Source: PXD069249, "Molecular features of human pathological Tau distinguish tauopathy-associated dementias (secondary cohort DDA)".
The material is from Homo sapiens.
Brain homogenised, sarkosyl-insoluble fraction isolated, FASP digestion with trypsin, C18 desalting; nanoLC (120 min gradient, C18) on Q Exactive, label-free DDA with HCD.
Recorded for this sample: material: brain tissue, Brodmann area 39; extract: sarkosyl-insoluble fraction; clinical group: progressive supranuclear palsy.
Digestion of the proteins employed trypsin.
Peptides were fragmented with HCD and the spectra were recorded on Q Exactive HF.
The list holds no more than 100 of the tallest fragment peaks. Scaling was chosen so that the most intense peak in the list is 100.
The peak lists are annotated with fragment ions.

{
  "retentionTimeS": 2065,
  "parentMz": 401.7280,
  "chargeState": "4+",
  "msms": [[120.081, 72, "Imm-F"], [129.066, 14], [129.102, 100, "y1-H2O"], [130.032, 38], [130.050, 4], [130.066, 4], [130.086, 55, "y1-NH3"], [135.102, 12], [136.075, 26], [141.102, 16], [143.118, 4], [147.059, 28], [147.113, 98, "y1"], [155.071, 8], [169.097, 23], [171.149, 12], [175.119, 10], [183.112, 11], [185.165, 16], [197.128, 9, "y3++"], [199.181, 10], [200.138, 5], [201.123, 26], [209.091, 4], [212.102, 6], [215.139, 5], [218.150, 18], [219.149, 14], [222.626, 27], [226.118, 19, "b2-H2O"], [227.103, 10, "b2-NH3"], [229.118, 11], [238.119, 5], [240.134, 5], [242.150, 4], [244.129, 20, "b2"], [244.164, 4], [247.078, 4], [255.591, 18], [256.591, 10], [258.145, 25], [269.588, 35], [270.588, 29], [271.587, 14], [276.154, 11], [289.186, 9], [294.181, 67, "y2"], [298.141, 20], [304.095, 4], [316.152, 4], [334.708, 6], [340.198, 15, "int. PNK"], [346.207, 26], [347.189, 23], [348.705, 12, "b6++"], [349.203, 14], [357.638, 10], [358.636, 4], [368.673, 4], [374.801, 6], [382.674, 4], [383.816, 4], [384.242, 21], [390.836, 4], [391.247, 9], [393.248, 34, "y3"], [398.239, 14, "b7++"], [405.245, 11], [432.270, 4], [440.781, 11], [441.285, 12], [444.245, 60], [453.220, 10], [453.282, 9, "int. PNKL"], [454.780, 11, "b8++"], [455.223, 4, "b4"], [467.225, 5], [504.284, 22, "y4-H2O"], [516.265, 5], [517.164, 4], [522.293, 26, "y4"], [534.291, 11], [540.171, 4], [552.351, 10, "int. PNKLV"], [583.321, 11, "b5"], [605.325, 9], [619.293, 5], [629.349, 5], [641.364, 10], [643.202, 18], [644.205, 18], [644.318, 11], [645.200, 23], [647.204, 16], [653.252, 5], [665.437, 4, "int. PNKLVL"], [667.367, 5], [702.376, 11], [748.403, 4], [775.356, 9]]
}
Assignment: KDPNKLVLC[+71.0371]EVFK
P(correct): 99%
Competing matches: n/a
Modifications: propionamide on C9
Mass error: +1.6 ppm
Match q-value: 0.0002
Source protein: Glutamine synthetase (GLUL, P15104)
Location: 91-103
Species: Homo sapiens
Order not fixed by the main ion series: K1-D2, P3-N4